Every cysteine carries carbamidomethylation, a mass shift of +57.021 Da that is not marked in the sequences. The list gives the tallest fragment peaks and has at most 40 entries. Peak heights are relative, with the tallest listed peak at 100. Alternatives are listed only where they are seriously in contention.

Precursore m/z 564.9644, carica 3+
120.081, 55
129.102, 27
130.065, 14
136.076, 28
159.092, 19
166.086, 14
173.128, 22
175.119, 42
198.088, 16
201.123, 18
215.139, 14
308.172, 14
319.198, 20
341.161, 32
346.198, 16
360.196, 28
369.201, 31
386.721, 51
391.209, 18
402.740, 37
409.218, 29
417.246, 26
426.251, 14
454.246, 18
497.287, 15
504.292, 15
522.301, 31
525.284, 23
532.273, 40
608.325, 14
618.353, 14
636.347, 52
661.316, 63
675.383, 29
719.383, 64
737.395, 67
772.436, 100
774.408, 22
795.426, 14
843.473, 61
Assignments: y1 at 175.119 | y3 at 417.246 | y4 at 532.273 | y5 at 661.316 | imm(F) at 120.081
Possible identities:
- GKITVEFGSLEDLER - high, 90%
Precursor mass error: -1.0 ppm | Share of listed intensity explained: 18% | Order not fixed by the main ion series: G1-L10, L13-E14
Apparently also in the isolation window: HGITINTIAPGWIATK (3+, m/z 564.99): b3 at 308.172 | y3 at 319.198 | b4 at 409.218 | b5 at 522.301 | b6 at 636.347 | y6 at 675.383 | b7 at 737.395 | y7 at 772.436 | y8 at 843.473

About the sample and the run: The analysed material came from Frankia alni ACN14a. Proteins were proteolysed with trypsin. Measurements were performed with Q Exactive as the instrument.